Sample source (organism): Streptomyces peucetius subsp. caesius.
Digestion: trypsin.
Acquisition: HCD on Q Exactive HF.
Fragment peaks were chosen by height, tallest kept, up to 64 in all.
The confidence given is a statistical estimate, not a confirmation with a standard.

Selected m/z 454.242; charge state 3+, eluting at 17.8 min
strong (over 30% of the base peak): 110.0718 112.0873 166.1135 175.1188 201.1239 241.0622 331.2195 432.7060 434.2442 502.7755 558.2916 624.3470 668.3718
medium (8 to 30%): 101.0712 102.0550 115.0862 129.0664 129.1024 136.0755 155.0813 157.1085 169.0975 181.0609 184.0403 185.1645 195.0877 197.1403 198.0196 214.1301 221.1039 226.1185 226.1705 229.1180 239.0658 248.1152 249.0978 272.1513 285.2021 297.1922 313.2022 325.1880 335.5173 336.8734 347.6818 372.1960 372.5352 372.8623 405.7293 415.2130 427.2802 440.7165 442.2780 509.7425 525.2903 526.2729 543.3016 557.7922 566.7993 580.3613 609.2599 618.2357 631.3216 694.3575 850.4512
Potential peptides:
- VEQHGPAVPDRR | 99%
PTMs: none | Monoisotopic mass: 1359.7007 Da | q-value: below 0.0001 | Protein match: Geranylgeranyl reductase family protein (OGH68_04190, A0ABY6I3Z7) | Protein's organism: Streptomyces peucetius | Measured neutral mass: 1359.704 Da
Interpreted peaks: 101.0712 is Q immonium, 102.0550 is E immonium, 110.0718 is H immonium, 112.0873 is R-NH3 immonium, 155.0813 is internal-GP, 157.1085 is y1-H2O, 166.1135 is y2++, 169.0975 is internal-PA, 175.1188 is y1, 195.0877 is internal-HG, 201.1239 is a2, 226.1185 is internal-GPA, 229.1180 is b2, 272.1513 is y4++, 325.1880 is internal-GPAV, 331.2195 is y2, 335.5173 is y9+++, 405.7293 is y7++, 434.2442 is y8++, 502.7755 is y9++, 525.2903 is y4-H2O, 526.2729 is y4-NH3, 543.3016 is y4, 557.7922 is y10-H2O++, 558.2916 is y10-NH3++, 566.7993 is y10++, 624.3470 is y5-H2O, 631.3216 is y11++, 850.4512 is y8-NH3